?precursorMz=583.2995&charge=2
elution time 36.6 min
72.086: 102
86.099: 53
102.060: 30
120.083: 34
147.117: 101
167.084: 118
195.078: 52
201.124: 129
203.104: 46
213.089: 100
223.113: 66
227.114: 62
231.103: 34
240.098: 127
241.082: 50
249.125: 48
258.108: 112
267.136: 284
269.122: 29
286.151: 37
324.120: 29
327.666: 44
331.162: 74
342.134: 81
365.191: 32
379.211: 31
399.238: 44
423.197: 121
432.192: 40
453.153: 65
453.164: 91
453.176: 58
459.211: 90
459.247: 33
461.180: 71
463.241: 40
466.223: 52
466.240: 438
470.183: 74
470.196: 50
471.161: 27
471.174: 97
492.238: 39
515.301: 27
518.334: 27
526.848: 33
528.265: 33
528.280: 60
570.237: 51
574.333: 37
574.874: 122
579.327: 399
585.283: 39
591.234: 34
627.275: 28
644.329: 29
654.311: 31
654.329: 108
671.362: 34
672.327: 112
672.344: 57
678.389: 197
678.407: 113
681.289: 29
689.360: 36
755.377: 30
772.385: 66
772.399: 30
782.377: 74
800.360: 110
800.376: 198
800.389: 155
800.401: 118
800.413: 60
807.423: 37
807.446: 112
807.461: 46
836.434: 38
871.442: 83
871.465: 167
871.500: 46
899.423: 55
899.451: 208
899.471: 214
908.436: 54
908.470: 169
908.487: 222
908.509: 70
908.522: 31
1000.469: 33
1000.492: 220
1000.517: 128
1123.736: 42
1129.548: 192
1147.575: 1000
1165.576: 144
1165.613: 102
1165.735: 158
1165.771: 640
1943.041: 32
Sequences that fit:
1. QETEVISRGF (confidence 99%)
Chemical formula: C50H80N14O18
Precursor error: +6.0 ppm
Backbone bonds with an ion: 7 of 9
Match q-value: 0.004
Protein: Vezatin (VEZT, Q9HBM0)
Residues: 226-235
Taxon: Homo sapiens
Explained peaks:
mz,ion
466.240,y4
579.327,y5
908.487,y8
678.389,y6
1000.517,b9
240.098,b2-H2O
258.108,b2
807.446,y7
471.174,b4-NH3
459.211,internal-ETEV
342.134,b3-NH3
470.183,b4-H2O
331.162,a3
86.099,Imm-L/I
570.237,b5-NH3
241.082,b2-NH3
463.241,b8-H2O++
492.238,b9-NH3++
120.083,Imm-F
379.211,y3

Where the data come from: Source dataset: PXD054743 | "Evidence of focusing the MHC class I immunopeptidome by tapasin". The sample under study is from Homo sapiens. The study asks whether the peptide-editing chaperone tapasin focuses the MHC class I peptide repertoire toward high-affinity ligands. MHC class I peptides were eluted from 721.220 cells engineered to express tapasin and one of three closely related allomorphs: HLA-B*44:02 (tapasin dependent), HLA-B*44:05 (tapasin independent) or HLA-B*44:05 W147A (tapasin dependent). The peptides of each line were fractionated into pools and analysed by mass spectrometry. The sample: strain: LCL 721.220; material: B-lymphoblast cell line; genotype: HLA-B*44:05 with tapasin; extract: MHC class I immunoaffinity purified peptides, acid eluted; fraction: 4. These peptides were analyzed without prior protease digestion. Which instrument? TripleTOF 5600.